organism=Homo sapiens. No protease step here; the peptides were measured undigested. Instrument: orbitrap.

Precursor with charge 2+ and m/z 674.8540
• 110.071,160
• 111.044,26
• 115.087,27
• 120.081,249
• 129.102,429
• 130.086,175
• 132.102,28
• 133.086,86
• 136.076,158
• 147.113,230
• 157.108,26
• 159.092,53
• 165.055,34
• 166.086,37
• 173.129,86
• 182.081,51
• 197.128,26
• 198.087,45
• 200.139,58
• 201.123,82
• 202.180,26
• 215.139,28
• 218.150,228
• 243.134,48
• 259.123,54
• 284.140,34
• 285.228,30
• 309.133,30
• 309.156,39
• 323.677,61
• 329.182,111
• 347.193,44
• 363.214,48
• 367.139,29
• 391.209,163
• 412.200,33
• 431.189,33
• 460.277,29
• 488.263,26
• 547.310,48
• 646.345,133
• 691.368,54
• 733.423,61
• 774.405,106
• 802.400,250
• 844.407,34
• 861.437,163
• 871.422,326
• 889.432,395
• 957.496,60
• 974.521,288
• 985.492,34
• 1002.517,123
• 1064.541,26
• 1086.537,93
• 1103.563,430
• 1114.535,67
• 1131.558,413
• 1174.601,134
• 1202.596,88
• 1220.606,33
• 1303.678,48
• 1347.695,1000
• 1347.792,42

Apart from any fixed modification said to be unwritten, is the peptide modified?
None to report.

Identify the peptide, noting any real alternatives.
RSFPWQSLEAK
Confidence in the match: high

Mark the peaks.
1103.563  a9
129.102  y1-H2O
1131.558  b9
889.432  b7
871.422  b7-H2O
974.521  a8
802.400  b6
120.081  F immonium
147.113  y1
218.150  y2
130.086  y1-NH3
861.437  a7
391.209  b3
1174.601  a10
1002.517  b8
329.182  y3-H2O
774.405  a6
1202.596  b10
201.123  y2-NH3
1114.535  b9-NH3
200.139  y2-H2O
159.092  W immonium
547.310  y5
363.214  a3
243.134  internal LE
347.193  y3
985.492  b8-NH3
284.140  internal PW
412.200  internal PWQ
460.277  y4
215.139  internal LE-CO
488.263  b4

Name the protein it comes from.
Putative protein N-methyltransferase FAM86B1 (FAM86B1, Q8N7N1), residues 27 to 37 (shared; other genes: 3).

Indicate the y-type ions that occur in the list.
y1, y2, y3, y4 and y5.

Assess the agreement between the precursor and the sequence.
Theoretical m/z 674.8540; mass error -0.1 ppm.